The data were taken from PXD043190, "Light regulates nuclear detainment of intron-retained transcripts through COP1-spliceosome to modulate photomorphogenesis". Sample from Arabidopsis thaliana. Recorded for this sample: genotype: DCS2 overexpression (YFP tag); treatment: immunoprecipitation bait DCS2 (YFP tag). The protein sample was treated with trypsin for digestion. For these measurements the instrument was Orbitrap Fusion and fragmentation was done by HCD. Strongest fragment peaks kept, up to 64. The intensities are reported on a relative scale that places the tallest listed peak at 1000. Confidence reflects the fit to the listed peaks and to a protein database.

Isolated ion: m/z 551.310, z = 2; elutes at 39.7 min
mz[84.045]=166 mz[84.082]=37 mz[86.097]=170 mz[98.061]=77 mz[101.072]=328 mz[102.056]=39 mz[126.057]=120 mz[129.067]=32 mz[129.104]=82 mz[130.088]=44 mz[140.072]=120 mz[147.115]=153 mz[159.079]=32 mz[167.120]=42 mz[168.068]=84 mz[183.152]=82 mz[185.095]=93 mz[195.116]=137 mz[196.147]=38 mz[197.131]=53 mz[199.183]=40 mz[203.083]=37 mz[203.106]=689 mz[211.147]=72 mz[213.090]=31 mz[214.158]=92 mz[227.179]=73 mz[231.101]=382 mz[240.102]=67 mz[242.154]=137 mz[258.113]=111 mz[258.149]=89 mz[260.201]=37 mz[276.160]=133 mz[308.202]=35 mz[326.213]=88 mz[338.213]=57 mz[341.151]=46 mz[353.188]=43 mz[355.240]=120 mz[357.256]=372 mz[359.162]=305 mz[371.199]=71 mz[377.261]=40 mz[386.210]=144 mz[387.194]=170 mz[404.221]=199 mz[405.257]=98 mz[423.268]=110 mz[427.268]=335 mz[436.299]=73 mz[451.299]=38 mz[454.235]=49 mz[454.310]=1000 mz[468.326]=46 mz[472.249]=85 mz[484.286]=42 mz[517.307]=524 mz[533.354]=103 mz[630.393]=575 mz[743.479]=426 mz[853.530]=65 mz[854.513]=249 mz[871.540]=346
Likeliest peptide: TEQIILQEK, probability 0.99
PTMs: none; Molecular formula: C48H84N12O17; Bond coverage: 7 of 8; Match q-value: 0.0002; Source protein: DEAD-box ATP-dependent RNA helicase 35 (RH35, Q9LU46); Protein positions: 71-79; Taxon: Arabidopsis thaliana; Precursor neutral mass: 1100.605 Da
Marked peaks:
imm E-H2O	84.045
imm K-NH3	84.082
imm L/I	86.097
imm Q	101.072
imm E	102.056
y1-H2O	129.104
y1-NH3	130.088
y1	147.115
internal II-CO	199.183
a2	203.106
b2-H2O	213.090
internal QI-CO	214.158
internal II	227.179
b2	231.101
internal EQ-H2O	240.102
internal QI	242.154
internal EQ	258.113
y2-H2O	258.149
y2	276.160
b3-H2O	341.151
internal EQI-H2O	353.188
internal QII	355.240
b3	359.162
internal EQI	371.199
y3-H2O	386.210
y3-NH3	387.194
y3	404.221
y7-H2O++	427.268
b4-H2O	454.235
internal QIIL	468.326
b4	472.249
internal EQII	484.286
y4	517.307
y5	630.393
y6	743.479
y7-H2O	853.530
y7-NH3	854.513
y7	871.540